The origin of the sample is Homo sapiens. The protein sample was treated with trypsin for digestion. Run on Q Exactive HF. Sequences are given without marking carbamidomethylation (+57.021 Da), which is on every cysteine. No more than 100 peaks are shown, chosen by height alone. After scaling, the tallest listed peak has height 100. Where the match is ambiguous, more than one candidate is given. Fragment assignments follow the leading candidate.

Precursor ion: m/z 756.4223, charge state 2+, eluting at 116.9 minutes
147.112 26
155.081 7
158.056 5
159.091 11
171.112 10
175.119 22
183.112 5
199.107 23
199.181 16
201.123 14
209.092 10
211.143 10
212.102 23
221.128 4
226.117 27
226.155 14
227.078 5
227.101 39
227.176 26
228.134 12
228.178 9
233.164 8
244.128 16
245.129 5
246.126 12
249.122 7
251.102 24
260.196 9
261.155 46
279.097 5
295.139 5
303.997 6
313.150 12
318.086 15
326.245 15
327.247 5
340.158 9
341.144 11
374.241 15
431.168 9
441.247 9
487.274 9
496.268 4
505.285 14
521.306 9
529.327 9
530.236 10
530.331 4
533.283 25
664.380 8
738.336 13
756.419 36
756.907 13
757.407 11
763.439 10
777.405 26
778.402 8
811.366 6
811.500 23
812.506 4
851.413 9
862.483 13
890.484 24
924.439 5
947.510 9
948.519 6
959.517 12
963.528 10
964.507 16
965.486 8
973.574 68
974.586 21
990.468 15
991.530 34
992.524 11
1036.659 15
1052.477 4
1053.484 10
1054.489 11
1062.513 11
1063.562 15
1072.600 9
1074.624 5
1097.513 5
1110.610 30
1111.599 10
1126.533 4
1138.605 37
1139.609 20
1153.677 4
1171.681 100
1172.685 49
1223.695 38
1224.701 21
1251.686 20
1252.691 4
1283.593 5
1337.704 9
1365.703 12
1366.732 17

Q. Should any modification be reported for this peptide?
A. No, there is none to report.

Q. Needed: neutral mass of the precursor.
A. It comes to 1510.830 Da, via (m/z − 1.00728) × 2.

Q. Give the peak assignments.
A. 147.112 [y1 +K] | 261.155 [y2 +N] | 374.241 [y3 +I] | 521.306 [y4 +F] | 533.283 [b4] | 777.405 [b6 +PF] | 890.484 [b7 +L] | 991.530 [b8 +T] | 496.268 [b8++] | 1138.605 [b9 +F] | 1251.686 [b10 +I] | 244.128 [y2-NH3] | 1337.704 [y11-H2O] | 487.274 [b8-H2O++] | 505.285 [a4] | 1110.610 [a9] | 1223.695 [a10] | 756.419 [prec++] | 245.129 [y2-NH3 13C] | 778.402 [b6 13C] | 1139.609 [b9 13C] | 1224.701 [a10 13C] | 1252.691 [b10 13C]

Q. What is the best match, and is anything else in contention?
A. RYNVPFLTFINK [high, 99%]

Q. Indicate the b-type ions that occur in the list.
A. b4, b6, b7, b8, b9 and b10.

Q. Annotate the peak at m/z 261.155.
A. mz=261.155; ion=y2; description=the last 2 residues (NK), charge 1+

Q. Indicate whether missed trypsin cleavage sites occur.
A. Yes: after R1 (1 in all).

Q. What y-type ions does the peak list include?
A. y1, y2, y3 and y4.